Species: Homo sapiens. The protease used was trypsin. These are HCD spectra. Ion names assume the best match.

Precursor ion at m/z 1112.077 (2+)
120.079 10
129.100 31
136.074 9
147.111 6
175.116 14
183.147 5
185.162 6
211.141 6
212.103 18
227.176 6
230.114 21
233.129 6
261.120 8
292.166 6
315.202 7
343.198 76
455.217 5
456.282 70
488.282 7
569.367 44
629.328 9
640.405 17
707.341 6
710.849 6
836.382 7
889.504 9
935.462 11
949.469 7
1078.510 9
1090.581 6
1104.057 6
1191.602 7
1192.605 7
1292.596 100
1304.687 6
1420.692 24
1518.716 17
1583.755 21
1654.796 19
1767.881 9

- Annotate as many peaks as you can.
  - 120.079: imm. F
- 136.074: imm. Y
- 212.103: b2-H2O
- 227.176: internal LL
- 230.114: b2
- 292.166: internal YK
- 315.202: a3
- 343.198: b3
- 456.282: b4
- 488.282: y4
- 569.367: b5
- 640.405: b6
- 710.849: y12 2+
- 935.462: y8
- 1292.596: y11
- 1420.692: y12
- 1583.755: y13
- 1654.796: y14
- 1767.881: y15

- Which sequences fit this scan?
  [+43.0058]-SVLLLAYKPMEGNFEEIAR, 0.99

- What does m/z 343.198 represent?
  m/z 343.198 is due to b3, that is, the first 3 residues (SVL), charge 1+.

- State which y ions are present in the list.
  y4, y8, y11, y12, y13, y14 and y15.